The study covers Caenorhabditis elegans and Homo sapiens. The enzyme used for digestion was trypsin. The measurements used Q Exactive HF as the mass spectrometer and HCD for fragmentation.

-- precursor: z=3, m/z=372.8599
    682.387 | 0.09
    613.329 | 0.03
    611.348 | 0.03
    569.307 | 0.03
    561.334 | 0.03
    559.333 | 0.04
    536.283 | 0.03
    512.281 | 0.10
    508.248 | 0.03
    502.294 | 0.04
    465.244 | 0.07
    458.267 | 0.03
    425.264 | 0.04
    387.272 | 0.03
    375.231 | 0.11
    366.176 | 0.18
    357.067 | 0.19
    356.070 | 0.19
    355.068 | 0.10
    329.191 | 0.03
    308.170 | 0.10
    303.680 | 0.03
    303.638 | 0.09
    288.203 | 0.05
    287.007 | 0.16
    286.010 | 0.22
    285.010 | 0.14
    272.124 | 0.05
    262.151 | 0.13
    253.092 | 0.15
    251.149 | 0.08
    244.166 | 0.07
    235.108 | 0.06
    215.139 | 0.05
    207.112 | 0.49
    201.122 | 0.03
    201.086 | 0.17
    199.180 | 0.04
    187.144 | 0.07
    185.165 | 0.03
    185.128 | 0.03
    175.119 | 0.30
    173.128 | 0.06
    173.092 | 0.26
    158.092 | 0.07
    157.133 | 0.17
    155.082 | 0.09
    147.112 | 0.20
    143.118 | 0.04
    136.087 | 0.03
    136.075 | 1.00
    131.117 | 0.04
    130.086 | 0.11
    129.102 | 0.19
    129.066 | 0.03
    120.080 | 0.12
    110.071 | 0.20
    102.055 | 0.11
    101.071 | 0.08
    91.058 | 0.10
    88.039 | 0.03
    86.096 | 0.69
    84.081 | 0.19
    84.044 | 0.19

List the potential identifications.
AYAEAVHLDK (99%)

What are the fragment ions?
immonium E-H2O 84.044
immonium K-NH3 84.081
immonium L/I 86.096
immonium D 88.039
immonium E 102.055
immonium H 110.071
y1-H2O 129.102
y1-NH3 130.086
immonium Y 136.075
y1 147.112
a2 207.112
b2 235.108
int AEA 272.124
int AVH 308.170
int HLD 366.176
int VHLD 465.244
y4 512.281
y5 611.348
y6 682.387

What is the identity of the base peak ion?
Peak at m/z 136.075, assigned immonium Y: the immonium ion of tyrosine.